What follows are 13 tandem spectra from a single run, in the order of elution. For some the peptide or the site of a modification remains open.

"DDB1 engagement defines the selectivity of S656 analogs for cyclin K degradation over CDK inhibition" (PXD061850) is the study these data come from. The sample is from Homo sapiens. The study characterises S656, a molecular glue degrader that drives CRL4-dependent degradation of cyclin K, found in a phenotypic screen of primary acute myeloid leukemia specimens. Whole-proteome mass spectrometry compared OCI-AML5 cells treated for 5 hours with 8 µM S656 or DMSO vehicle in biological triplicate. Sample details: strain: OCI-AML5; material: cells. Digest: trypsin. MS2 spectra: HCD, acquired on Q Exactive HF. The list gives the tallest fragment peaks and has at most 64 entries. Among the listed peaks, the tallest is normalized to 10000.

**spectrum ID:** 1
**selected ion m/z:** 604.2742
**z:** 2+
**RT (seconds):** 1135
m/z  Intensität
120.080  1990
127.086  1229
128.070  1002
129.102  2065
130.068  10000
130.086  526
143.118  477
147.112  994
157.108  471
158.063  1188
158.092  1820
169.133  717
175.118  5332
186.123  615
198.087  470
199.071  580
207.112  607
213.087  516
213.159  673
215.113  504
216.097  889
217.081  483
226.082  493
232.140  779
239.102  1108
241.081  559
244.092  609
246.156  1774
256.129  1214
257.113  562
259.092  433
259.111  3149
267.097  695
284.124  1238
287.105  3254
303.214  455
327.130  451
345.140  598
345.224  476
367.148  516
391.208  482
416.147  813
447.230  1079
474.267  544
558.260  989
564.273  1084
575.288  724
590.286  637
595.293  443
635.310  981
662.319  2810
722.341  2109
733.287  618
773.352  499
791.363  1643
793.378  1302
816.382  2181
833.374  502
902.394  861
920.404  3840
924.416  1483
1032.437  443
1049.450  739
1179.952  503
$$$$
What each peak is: 127.09 = a(1), 157.11 = y(1)-H2O, 158.09 = y(1)-NH3, 175.12 = y(1), 256.13 = a(2), 267.10 = b(2)-NH3, 284.12 = b(2), 564.27 = y(5), 635.31 = y(6), 722.34 = y(7), 793.38 = y(8), 924.42 = y(9)
Putative IDs:
  (+26.02)-QEMASASSSQR [0.80]

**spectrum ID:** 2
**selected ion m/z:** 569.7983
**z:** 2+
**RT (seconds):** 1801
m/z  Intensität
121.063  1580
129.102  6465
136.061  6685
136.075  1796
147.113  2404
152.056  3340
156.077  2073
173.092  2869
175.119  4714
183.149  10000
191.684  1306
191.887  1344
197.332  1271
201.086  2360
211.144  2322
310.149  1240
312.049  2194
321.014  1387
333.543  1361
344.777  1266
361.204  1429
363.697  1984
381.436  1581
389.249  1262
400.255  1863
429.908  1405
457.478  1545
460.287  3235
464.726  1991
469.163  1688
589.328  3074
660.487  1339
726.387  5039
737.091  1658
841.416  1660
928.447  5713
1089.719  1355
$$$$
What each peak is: 173.09 = AT internal, 175.12 = y(1), 183.15 = a(2), 201.09 = EA internal, 211.14 = b(2), 363.70 = y(6)²⁺, 389.25 = y(3), 460.29 = y(4), 464.73 = y(8)²⁺, 469.16 = SDHE internal, 589.33 = y(5), 726.39 = y(6), 841.42 = y(7), 928.45 = y(8)
Putative IDs:
  PISDHEATLR [0.50]
  PLSDHEATLR [0.50]
These differ only by I and L, which have the same mass.

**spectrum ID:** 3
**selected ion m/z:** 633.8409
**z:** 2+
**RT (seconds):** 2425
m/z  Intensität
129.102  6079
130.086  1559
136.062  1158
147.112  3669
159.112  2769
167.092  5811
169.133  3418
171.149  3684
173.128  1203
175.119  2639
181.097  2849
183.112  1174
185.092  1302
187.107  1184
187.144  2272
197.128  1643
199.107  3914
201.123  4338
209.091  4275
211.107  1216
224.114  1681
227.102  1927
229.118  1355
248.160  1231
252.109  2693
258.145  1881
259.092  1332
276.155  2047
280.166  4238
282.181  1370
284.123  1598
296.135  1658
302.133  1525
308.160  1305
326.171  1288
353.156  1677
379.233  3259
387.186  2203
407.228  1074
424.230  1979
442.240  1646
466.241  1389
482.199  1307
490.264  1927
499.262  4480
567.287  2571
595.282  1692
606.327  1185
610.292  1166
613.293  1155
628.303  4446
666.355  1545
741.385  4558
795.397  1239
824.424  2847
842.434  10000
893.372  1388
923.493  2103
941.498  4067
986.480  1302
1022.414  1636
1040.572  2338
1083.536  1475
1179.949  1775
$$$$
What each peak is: 129.10 = y(1)-H2O, 130.09 = y(1)-NH3, 147.11 = y(1), 199.11 = a(2), 209.09 = b(2)-H2O, 227.10 = b(2), 248.16 = y(2), 308.16 = b(3)-H2O, 326.17 = b(3), 353.16 = GH(+57.02)T internal, 407.23 = b(4)-H2O, 424.23 = y(3)-H2O, 442.24 = y(3), 482.20 = EGH(+57.02)T internal, 499.26 = y(4), 610.29 = y(5)-H2O, 628.30 = y(5), 741.39 = y(6), 824.42 = y(7)-H2O, 842.43 = y(7), 923.49 = y(8)-H2O, 941.50 = y(8), 1040.57 = y(9)
Putative IDs:
  EPVVTLEGH(+57.02)TK [0.75]

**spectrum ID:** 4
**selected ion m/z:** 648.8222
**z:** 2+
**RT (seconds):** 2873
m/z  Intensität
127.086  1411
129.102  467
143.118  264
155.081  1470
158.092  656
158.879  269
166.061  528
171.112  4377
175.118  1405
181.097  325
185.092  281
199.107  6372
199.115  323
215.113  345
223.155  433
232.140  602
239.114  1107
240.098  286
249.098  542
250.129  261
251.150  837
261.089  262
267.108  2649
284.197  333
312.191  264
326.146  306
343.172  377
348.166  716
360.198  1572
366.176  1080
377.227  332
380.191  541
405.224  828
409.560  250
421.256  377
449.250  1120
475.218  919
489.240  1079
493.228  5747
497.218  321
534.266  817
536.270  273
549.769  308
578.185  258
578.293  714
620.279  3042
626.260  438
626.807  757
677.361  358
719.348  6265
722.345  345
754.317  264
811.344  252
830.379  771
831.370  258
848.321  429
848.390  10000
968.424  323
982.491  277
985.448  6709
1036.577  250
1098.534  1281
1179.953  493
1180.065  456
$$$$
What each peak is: 158.09 = y(1)-NH3, 171.11 = a(2), 175.12 = y(1), 181.10 = b(2)-H2O, 199.11 = b(2), 215.11 = y(2)-NH3, 223.16 = IH-CO internal, 232.14 = y(2), 239.11 = HE-CO internal, 249.10 = HE-H2O internal, 251.15 = IH internal, 261.09 = ME internal, 267.11 = HE internal, 284.20 = a(3), 312.19 = b(3), 343.17 = y(3)-NH3, 348.17 = HEV-H2O internal, 360.20 = y(3), 366.18 = HEV internal, 380.19 = IHE internal, 421.26 = a(4), 449.25 = b(4), 489.24 = y(4), 493.23 = y(8)²⁺, 497.22 = HEVM internal, 549.77 = y(9)²⁺, 578.29 = b(5), 620.28 = y(5), 677.36 = b(6), 719.35 = y(6), 830.38 = y(7)-H2O, 831.37 = y(7)-NH3, 848.39 = y(7), 968.42 = y(8)-NH3, 985.45 = y(8), 1098.53 = y(9)
Putative IDs:
  (+26.02)-TAIHEVMEQGR [0.85]

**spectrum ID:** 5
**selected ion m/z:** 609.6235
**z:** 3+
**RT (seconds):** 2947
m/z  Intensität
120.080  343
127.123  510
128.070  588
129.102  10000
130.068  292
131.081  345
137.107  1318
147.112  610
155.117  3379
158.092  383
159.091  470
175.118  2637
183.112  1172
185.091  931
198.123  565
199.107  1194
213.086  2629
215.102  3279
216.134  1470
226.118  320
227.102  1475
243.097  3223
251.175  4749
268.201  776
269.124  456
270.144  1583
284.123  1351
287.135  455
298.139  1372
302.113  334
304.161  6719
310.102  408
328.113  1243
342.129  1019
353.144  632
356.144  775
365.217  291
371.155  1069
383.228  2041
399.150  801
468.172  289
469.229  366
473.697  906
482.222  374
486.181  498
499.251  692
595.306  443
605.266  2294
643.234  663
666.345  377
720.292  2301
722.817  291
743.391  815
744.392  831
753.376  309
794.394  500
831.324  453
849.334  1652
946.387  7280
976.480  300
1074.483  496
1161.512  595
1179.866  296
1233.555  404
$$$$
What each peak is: 158.09 = y(1)-NH3, 159.09 = imm(W), 175.12 = y(1), 183.11 = b(3)-H2O²⁺, 185.09 = DP-CO internal, 198.12 = SK-H2O internal, 199.11 = PE-CO internal, 213.09 = DP internal, 216.13 = SK internal, 227.10 = PE internal, 251.18 = b(2)-NH3, 268.20 = b(2), 284.12 = PDA internal, 287.14 = y(2)-NH3, 302.11 = DW internal, 304.16 = y(2), 328.11 = DPD internal, 342.13 = PED internal, 365.22 = b(3)-H2O, 371.16 = PDAS internal, 383.23 = b(3), 399.15 = DPDA internal, 473.70 = y(7)²⁺, 499.25 = PDASK internal, 595.31 = b(5), 605.27 = y(4), 643.23 = PEDWD internal, 666.35 = b(6), 720.29 = y(5), 722.82 = y(12)²⁺, 753.38 = b(7), 831.32 = y(6)-H2O, 849.33 = y(6), 946.39 = y(7), 1074.48 = y(8), 1161.51 = y(9)
Putative IDs:
  (+26.02)-IKDPDASKPEDWDER [0.85]

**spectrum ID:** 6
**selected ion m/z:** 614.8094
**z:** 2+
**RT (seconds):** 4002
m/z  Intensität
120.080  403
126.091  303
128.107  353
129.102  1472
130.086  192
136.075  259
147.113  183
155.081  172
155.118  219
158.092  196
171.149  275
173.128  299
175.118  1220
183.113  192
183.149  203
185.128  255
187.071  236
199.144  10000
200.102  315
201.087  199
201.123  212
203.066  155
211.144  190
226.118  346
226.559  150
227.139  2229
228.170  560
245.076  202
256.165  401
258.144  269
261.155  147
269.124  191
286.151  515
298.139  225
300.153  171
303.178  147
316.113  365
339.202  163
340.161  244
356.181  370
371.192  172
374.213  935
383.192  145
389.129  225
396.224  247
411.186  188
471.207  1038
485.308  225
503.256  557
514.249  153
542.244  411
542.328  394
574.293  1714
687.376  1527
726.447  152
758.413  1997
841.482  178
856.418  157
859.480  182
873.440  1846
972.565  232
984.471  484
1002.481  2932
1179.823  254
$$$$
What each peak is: 158.09 = y(1)-NH3, 175.12 = y(1), 185.13 = AL internal, 187.07 = DA internal, 199.14 = a(2), 200.10 = AQ internal, 201.09 = AE internal, 227.14 = b(2), 245.08 = ED internal, 256.17 = ALA internal, 286.15 = y(2)-NH3, 300.15 = DAL internal, 303.18 = y(2), 316.11 = EDA internal, 356.18 = b(3), 371.19 = DALA internal, 374.21 = y(3), 471.21 = b(4), 503.26 = y(4), 514.25 = a(5), 542.24 = b(5), 574.29 = y(5), 687.38 = y(6), 758.41 = y(7), 856.42 = y(8)-NH3, 873.44 = y(8), 984.47 = y(9)-H2O, 1002.48 = y(9)
Putative IDs:
  (+26.02)-SLEDALAEAQR [0.80]

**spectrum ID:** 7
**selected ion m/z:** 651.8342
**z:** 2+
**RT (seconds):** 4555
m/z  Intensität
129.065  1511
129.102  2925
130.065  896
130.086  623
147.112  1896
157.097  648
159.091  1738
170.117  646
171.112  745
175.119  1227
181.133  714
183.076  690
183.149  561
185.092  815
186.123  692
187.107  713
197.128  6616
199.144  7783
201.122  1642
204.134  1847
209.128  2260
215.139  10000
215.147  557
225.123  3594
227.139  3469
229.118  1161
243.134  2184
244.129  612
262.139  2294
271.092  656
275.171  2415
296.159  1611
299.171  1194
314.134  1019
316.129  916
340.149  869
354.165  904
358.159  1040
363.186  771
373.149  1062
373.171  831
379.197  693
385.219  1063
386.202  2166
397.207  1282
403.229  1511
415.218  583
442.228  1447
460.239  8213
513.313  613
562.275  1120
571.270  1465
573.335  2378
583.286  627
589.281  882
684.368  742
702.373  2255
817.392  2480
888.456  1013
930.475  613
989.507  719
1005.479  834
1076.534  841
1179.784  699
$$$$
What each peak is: 129.10 = y(1)-H2O, 130.09 = y(1)-NH3, 147.11 = y(1), 159.09 = imm(W), 186.12 = y(2)-H2O, 187.11 = y(2)-NH3, 199.14 = a(2), 204.13 = y(2), 209.13 = b(2)-H2O, 227.14 = b(2), 275.17 = y(3), 296.16 = b(3)-H2O, 299.17 = GIQ internal, 373.15 = WEG internal, 385.22 = y(4)-H2O, 386.20 = y(4)-NH3, 397.21 = b(4)-H2O, 403.23 = y(4), 415.22 = b(4), 573.34 = y(6), 583.29 = b(5)-H2O, 684.37 = y(7)-H2O, 702.37 = y(7), 888.46 = y(8), 989.51 = y(9), 1076.53 = y(10)
Putative IDs:
  (+26.02)-LSSTWEGIQAGK [0.90]

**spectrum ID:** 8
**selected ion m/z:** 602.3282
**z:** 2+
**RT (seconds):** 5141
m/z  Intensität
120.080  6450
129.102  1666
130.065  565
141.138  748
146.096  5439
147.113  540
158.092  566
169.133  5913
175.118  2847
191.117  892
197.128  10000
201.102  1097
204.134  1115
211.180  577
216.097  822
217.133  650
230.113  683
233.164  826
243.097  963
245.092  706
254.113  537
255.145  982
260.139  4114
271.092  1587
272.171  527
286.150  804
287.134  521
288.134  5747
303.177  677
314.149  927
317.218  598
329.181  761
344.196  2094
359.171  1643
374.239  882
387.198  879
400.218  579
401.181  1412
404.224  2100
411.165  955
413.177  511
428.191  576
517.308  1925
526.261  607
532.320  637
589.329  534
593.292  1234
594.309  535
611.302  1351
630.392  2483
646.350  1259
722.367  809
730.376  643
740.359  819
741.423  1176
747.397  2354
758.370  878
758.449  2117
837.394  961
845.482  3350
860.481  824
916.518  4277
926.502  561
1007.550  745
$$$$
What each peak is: 120.08 = imm(F), 146.10 = a(1), 158.09 = y(1)-NH3, 175.12 = y(1), 216.10 = SQ internal, 230.11 = TQ internal, 260.14 = a(2), 286.15 = y(2)-NH3, 287.13 = ASQ internal, 288.13 = b(2), 303.18 = y(2), 329.18 = SQL internal, 359.17 = b(3), 387.20 = y(3)-NH3, 400.22 = ASQL internal, 404.22 = y(3), 428.19 = b(4)-H2O, 517.31 = y(4), 630.39 = y(5), 741.42 = y(6)-NH3, 758.45 = y(6), 845.48 = y(7), 916.52 = y(8)
Putative IDs:
  (+26.02)-FNASQLITQR [0.85]

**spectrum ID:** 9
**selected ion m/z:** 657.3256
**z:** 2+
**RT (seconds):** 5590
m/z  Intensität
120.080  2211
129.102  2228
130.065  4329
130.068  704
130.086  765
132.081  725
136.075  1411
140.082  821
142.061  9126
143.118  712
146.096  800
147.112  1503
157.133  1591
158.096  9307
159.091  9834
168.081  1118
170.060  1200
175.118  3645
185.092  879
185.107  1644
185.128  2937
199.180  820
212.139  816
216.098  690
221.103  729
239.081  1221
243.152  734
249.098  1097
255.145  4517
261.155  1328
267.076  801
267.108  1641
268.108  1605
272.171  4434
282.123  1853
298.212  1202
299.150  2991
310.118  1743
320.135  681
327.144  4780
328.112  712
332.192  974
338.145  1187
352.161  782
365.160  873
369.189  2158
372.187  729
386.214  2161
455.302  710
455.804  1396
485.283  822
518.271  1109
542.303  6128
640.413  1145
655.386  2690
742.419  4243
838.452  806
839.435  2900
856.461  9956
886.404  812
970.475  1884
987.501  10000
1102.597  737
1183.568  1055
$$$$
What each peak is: 159.09 = imm(W), 175.12 = y(1), 255.15 = y(2)-NH3, 272.17 = y(2), 299.15 = a(2), 310.12 = b(2)-NH3, 327.14 = b(2), 369.19 = y(3)-NH3, 372.19 = NSLG internal, 386.21 = y(3), 485.28 = y(4), 542.30 = y(5), 655.39 = y(6), 742.42 = y(7), 838.45 = y(8)-H2O, 839.44 = y(8)-NH3, 856.46 = y(8), 970.48 = y(9)-NH3, 987.50 = y(9)
Putative IDs:
  (+26.02)-NWMNSLGVNPR [0.80]

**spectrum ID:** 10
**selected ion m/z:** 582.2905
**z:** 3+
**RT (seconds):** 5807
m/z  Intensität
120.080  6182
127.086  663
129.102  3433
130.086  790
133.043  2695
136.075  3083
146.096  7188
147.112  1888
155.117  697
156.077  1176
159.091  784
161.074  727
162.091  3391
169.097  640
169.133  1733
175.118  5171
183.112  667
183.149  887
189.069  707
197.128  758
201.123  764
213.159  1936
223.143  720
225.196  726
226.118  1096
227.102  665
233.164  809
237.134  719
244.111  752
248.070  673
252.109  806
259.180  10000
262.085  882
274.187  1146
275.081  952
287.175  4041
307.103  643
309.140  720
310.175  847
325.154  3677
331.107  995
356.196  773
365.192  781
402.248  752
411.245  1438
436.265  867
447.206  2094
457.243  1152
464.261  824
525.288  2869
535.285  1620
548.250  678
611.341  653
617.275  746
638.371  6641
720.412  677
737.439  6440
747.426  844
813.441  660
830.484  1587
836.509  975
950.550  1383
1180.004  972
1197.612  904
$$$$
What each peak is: 120.08 = imm(F), 133.04 = imm(C(cam)), 175.12 = y(1), 213.16 = VL internal, 237.13 = HV internal, 248.07 = SC(+57.02) internal, 252.11 = NH internal, 259.18 = a(2), 262.09 = C(+57.02)T internal, 274.19 = y(2), 275.08 = C(+57.02)N internal, 287.18 = b(2), 365.19 = LNH internal, 411.25 = y(3), 447.21 = b(3), 464.26 = VLNH internal, 525.29 = y(4), 548.25 = b(4), 617.28 = b(5)-H2O, 638.37 = y(5), 720.41 = y(6)-NH3, 737.44 = y(6), 836.51 = y(7), 950.55 = y(8), 1197.61 = y(10)
Putative IDs:
  (+26.02)-LFC(+57.02)TSC(+57.02)NVVLNHVR [0.90]

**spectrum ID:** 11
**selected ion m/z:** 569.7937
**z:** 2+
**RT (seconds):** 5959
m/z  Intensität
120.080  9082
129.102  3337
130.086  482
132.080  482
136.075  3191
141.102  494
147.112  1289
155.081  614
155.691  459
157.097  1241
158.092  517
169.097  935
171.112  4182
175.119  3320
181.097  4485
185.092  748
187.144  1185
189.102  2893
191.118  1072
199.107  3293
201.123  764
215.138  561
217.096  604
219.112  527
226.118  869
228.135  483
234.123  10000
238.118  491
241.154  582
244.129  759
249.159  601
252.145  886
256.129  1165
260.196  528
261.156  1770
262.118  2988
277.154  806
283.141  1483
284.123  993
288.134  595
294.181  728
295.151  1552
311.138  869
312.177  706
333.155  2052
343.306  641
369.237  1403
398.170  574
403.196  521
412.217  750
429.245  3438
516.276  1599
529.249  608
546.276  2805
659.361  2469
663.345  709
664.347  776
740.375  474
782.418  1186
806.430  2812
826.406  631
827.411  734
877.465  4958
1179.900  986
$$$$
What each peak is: 120.08 = imm(F), 158.09 = y(1)-NH3, 175.12 = y(1), 191.12 = FA-CO internal, 201.12 = IS internal, 219.11 = FA internal, 234.12 = a(2), 262.12 = b(2), 295.15 = y(2)-NH3, 312.18 = y(2), 333.16 = b(3), 529.25 = y(4)-NH3, 546.28 = y(4), 659.36 = y(5), 806.43 = y(6), 827.41 = b(7), 877.47 = y(7)
Putative IDs:
  (+57.02)-GFAFISFHR [0.70]

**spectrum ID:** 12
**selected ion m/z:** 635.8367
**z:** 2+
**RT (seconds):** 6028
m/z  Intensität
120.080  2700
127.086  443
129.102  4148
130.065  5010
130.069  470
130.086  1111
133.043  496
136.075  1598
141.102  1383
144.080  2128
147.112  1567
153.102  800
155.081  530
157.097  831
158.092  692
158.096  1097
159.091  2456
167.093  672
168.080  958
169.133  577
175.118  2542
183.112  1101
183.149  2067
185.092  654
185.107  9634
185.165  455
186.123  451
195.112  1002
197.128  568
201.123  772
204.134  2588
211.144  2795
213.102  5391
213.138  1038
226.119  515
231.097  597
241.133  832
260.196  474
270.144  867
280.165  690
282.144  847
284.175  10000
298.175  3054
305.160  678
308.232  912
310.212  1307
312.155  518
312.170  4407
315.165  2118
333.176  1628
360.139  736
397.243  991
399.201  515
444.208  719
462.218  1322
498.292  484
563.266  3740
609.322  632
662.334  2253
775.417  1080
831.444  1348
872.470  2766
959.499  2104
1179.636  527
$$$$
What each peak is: 129.10 = y(1)-H2O, 130.09 = y(1)-NH3, 147.11 = y(1), 159.09 = imm(W), 186.12 = y(2)-H2O, 204.13 = y(2), 280.17 = SPL-H2O internal, 284.18 = a(2), 298.18 = SPL internal, 310.21 = PLV internal, 312.17 = b(2), 315.17 = y(3)-H2O, 333.18 = y(3), 360.14 = TEE internal, 397.24 = SPLV internal, 399.20 = b(3), 444.21 = y(4)-H2O, 462.22 = y(4), 563.27 = y(5), 662.33 = y(6), 775.42 = y(7), 872.47 = y(8), 959.50 = y(9)
Putative IDs:
  (+26.02)-VWSPLVTEEGK [0.85]

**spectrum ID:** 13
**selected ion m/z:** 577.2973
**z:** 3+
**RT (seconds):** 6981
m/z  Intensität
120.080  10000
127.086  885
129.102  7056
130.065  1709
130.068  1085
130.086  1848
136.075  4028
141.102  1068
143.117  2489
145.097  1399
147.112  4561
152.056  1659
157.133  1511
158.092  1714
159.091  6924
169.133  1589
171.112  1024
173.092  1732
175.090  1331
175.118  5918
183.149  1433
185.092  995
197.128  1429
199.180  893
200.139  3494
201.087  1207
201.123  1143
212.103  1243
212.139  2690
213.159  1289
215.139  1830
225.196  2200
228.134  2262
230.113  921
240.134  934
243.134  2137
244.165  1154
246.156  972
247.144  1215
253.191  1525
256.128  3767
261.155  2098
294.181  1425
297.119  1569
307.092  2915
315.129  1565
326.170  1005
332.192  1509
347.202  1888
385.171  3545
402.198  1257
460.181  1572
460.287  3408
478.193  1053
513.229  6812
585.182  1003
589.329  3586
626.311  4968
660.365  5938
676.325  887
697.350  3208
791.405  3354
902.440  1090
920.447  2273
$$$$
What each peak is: 158.09 = y(1)-NH3, 175.12 = y(1), 228.13 = a(2), 246.16 = y(2), 256.13 = b(2), 347.20 = y(3), 385.17 = b(3), 460.29 = y(4), 513.23 = b(4), 589.33 = y(5), 626.31 = b(5), 660.37 = y(6), 697.35 = b(6), 791.41 = y(7), 902.44 = y(8)-H2O, 920.45 = y(8)
Putative IDs:
  (+26.02)-TQEQLALEMAELTAR [0.90]